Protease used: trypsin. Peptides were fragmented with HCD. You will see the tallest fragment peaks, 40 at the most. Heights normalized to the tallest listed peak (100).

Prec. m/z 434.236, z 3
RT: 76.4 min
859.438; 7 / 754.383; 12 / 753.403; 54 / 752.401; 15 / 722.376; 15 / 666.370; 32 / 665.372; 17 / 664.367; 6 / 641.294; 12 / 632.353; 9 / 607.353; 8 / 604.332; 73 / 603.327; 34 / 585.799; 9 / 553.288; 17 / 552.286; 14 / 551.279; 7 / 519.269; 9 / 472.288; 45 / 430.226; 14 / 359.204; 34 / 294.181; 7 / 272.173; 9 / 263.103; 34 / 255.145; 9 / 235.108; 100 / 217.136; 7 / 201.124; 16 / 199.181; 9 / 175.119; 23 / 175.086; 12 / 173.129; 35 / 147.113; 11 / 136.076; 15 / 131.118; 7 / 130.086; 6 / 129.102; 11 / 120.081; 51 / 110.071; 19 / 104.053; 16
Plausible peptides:
  LQSLHDFITAR, 60%
Neutral mass: 1299.686 Da
Peak labels:
ion	m/z
imm(H)	110.07
imm(F)	120.08
y1	175.12
y7^2+	430.23
b9-H2O^2+	519.27
y10-NH3^2+	585.80
y5	607.35
y6	722.38
y7	859.44